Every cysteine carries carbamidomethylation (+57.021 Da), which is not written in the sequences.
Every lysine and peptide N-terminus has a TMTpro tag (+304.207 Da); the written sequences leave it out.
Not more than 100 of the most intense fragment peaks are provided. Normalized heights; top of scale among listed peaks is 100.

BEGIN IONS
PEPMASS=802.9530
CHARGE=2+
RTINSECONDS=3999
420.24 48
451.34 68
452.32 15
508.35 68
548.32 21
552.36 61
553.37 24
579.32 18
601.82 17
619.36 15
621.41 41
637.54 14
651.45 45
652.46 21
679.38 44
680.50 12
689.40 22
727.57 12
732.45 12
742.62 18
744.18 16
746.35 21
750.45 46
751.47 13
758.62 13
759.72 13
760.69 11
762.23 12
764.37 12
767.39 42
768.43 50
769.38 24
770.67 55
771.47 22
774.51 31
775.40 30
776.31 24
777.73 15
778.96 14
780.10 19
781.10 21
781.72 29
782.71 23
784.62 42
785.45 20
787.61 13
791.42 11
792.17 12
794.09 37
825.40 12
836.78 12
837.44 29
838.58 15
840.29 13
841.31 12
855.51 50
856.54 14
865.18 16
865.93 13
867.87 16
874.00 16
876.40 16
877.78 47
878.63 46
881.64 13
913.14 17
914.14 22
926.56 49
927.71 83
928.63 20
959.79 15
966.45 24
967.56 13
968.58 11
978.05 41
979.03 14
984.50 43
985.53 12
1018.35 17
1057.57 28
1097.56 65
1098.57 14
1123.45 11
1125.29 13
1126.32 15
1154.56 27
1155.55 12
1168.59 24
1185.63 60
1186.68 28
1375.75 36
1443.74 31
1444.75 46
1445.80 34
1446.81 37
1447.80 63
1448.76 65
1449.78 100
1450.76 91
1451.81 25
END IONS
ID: DQMASFLGK
Confidence in the match: almost certain
PTMs: only the fixed ones
Molecular formula: C59[13C]14H119N13[15N]4O20S
Mass error: +1.6 ppm
Intensity explained: 37%
Cleavages seen: 8 of 8
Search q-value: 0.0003
Protein match: Isoform 4 of Mitochondrial adenyl nucleotide antiporter SLC25A25 (SLC25A25, Q6KCM7-4)
Position in protein: 39-47
Protein's organism: Homo sapiens
Fragment ions:
451.34	y1+
508.35	y2+
1097.56	b7+
1185.63	y8+
768.43	y4+
855.51	y5+
926.56	y6+
420.24	b1+
750.45	b4+
651.45	a3+
679.38	b3+
984.50	b6+
621.41	y3+
794.09	prec-H2O++
837.44	b5+
1057.57	y7+
1186.68	y8+ iso1
1154.56	b8+
1168.59	y8-NH3+
966.45	b6-H2O+
769.38	y4+ iso1
548.32	b2+
452.32	y1+ iso1
838.58	b5+ iso1
1098.57	b7+ iso1
856.54	y5+ iso1
967.56	b6-H2O+ iso1
680.50	b3+ iso1
732.45	b4-H2O+
1155.55	b8+ iso1
985.53	b6+ iso1

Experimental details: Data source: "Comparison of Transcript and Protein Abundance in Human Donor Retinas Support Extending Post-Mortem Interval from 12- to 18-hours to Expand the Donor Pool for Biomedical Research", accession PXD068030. The origin of the sample is Homo sapiens. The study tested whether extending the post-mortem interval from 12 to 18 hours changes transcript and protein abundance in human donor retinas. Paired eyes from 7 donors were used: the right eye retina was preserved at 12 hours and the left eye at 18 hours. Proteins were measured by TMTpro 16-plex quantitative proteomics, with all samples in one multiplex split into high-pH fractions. Conditions of this sample: material: retina (macular punch inferior to fovea); mixed in multiplex: post-mortem interval 12 h and 18 h, 7 donors; fraction: high pH fraction 32% acetonitrile. The digesting enzyme was trypsin. How were the spectra acquired? On Orbitrap Eclipse, using CID. Low-resolution MS/MS; allow 0.5 m/z on fragment masses.